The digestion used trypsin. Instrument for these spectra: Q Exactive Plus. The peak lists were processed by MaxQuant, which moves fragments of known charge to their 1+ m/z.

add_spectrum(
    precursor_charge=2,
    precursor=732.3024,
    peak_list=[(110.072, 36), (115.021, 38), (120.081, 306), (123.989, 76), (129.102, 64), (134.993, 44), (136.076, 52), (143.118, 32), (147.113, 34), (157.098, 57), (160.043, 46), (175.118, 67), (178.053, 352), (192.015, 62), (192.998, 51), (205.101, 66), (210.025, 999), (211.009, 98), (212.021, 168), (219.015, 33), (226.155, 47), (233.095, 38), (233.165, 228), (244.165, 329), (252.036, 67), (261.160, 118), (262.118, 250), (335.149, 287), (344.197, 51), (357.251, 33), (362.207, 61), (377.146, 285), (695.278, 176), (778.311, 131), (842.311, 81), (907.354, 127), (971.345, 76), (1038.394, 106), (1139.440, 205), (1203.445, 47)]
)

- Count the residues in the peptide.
  Residue count: 12.

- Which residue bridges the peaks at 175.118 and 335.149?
  Spacing 160.031 -> cysteine (C) with carbamidomethylation, residue mass 160.031.

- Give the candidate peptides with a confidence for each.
  FLTMEM(ox)GSTDC(cam)R, 99%

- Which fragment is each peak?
  120.081 imm F, 175.118 y1, 233.165 a2, 261.160 b2, 335.149 y2, 344.197 b3-H2O, 362.207 b3, 695.278 y6, 778.311 y7-CH4SO, 842.311 y7, 907.354 y8-CH4SO, 1038.394 y9-CH4SO, 1139.440 y10-CH4SO, 1203.445 y10

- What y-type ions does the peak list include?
  y1, y2, y6, y7 and y10.

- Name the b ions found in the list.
  b2 and b3.

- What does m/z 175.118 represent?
  m/z: 175.118 | Ion: y1 | Description: the last residue (R), charge 1+

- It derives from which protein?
  Cystatin-M (CST6, Q15828), residues 88 to 99.